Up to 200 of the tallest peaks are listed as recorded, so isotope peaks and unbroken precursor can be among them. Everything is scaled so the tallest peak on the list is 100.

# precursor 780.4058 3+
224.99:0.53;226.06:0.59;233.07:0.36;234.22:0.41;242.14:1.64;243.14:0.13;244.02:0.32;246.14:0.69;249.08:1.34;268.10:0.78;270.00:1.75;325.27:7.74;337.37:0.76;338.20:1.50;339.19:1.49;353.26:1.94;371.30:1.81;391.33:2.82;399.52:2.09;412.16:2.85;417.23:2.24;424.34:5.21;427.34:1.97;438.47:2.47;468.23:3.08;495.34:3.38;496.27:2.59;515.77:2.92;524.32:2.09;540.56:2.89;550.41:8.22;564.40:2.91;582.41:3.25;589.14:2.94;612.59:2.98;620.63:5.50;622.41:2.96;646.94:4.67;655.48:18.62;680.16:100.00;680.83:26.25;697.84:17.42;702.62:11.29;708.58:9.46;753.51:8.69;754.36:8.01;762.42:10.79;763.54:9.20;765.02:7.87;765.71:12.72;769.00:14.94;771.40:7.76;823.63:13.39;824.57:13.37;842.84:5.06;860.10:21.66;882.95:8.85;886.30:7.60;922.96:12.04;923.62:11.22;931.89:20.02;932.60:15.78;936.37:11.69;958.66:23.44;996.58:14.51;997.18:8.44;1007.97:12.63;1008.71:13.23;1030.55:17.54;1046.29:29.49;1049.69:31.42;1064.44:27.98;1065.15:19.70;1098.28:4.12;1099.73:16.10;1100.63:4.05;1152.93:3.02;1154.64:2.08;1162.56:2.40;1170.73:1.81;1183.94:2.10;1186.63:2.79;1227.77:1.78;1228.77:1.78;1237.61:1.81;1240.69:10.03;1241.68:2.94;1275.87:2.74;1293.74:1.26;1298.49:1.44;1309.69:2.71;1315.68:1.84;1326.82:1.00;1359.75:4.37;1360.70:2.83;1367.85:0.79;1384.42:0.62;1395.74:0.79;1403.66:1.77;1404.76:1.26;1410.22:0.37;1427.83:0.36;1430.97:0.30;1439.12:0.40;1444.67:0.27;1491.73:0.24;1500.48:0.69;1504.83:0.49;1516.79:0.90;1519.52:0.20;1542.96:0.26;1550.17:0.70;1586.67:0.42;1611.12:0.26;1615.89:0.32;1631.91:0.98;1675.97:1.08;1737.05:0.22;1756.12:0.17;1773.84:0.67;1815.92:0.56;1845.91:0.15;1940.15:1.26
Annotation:
- y3 +IGK[Label:13C(6)15N(2)], 325.27
- y4 +V, 424.34
- y5 +A, 495.34
- y7 +NV, 708.58
- y8 +D, 823.63
- y10 +YL, 1099.73
- y10++, 550.41
- y12 +PI, 1309.69
- y12++, 655.48
- y19++, 1049.69
- b4, 468.23
- b5 +N, 582.41
- b9, 1030.55
- b11 +PI, 1240.69
- b12++ +Y, 702.62
- b16++, 922.96
- b17++ +A, 958.66
- b18++ +V, 1007.97
- b19++ +I, 1064.44
- b7-NH3, 753.51
- y17++ or y9, 936.37
- y10 isotope, 1100.63
- b11 isotope, 1241.68
Suggested sequence: LQPENSTMEPIYLDNVAVIGK[Label:13C(6)15N(2)] - 99%
Chemical formula: C97[13C]6H167N23[15N]2O34S
Precursor mass error: -0.6 ppm
Intensity explained: 34%
Bond coverage: 12 of 20
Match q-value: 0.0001
Protein's organism: Staphylococcus aureus

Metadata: Sample source (organism): Staphylococcus aureus subsp. aureus str. Newman. Sample conditions: strain: Newman; material: cells; medium: chemically defined medium without methionine; treatment: methionine addition after methionine deprivation; dose: 10 mM methionine. The proteins had been digested by trypsin. Fragment tolerance: 0.5 m/z.